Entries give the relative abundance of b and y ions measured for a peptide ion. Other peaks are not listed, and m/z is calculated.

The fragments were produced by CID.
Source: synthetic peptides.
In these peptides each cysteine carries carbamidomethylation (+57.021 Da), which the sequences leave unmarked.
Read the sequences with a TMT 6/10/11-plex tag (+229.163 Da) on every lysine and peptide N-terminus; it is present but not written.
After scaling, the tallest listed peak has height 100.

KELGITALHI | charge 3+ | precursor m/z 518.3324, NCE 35
269.16 10% y2,
358.74 4% b2++,
415.28 2% b3++,
443.79 1% b4++,
500.33 4% b5++,
550.86 8% b6++,
586.38 56% b7++,
587.43 34% b1,
642.92 100% b8++,
711.45 6% b9++

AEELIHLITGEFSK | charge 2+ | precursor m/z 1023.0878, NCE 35
301.21 3% b1,
376.28 13% y1,
430.25 18% b2,
463.31 13% y2,
518.31 2% b7++,
559.29 57% b3,
562.33 2% y8++,
610.38 27% y3,
630.86 3% y9++,
672.38 89% b4,
687.40 1% y10++,
718.40 3% b11++,
739.42 9% y4,
785.46 100% b5,
791.94 2% b12++,
796.44 43% y5,
808.47 2% y12++,
835.45 1% b13++,
872.99 2% y13++,
897.49 81% y6,
922.52 75% b6,
1010.57 39% y7,
1035.60 39% b7,
1123.66 55% y8,
1148.69 37% b8,
1249.74 6% b9,
1260.71 88% y9,
1306.76 3% b10,
1373.80 25% y10,
1435.80 11% b11,
1486.88 11% y11,
1582.87 4% b12,
1615.93 6% y12,
1669.90 3% b13,
1744.97 3% y13

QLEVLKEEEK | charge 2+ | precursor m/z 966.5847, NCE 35
358.23 7% b1,
376.28 10% y1,
471.31 7% b2,
505.32 100% y2,
600.36 17% b3,
634.36 10% y3,
666.91 10% y7++,
699.42 10% b4,
714.43 7% b8++,
731.43 7% y8++,
763.40 10% y4,
778.95 7% b9++,
787.97 10% y9++,
812.51 10% b5,
1120.66 13% y5,
1169.77 10% b6,
1233.75 13% y6,
1298.81 10% b7,
1332.81 10% y7,
1427.85 7% b8,
1461.86 7% y8,
1556.89 7% b9,
1574.94 7% y9

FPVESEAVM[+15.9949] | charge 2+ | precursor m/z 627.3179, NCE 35
265.12 16% y2,
336.16 6% y3,
377.24 6% b1,
465.20 2% y4,
552.23 10% y5,
573.36 6% b3,
681.28 4% y6,
702.40 8% b4,
789.43 4% b5,
877.40 5% y8,
918.48 15% b6,
989.51 46% b7,
1088.58 100% b8

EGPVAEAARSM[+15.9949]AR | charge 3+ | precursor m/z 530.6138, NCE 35
389.70 100% y7++,
612.36 25% b4,
708.36 25% b12++,
812.44 50% b6

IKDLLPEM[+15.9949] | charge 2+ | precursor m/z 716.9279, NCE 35
295.10 1% y2,
343.25 3% b1,
392.15 53% y3,
464.82 19% b4++,
505.23 4% y4,
521.36 78% b5++,
569.88 5% b6++,
618.32 4% y5,
634.40 54% b7++,
700.51 6% b2,
815.54 23% b3,
928.62 13% b4,
1041.71 100% b5,
1090.60 2% y7,
1267.80 10% b7

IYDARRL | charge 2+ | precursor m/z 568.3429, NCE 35
288.20 3% y2,
315.69 1% y5++,
343.25 4% b1,
424.75 2% b5++,
502.80 100% b6++,
506.32 2% b2,
515.34 15% y4,
621.34 39% b3,
692.38 1% b4,
793.43 3% y6,
848.48 4% b5

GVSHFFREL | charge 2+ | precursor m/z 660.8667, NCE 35
287.19 23% b1,
305.68 23% b4++,
379.21 34% b5++,
386.26 24% b2,
417.25 11% y3,
452.75 15% b6++,
473.29 22% b3,
517.77 5% y8++,
530.80 69% b7++,
564.31 19% y4,
595.32 100% b8++,
610.35 50% b4,
711.38 17% y5,
757.42 33% b5,
848.44 15% y6,
904.49 16% b6,
935.47 33% y7,
1034.54 9% y8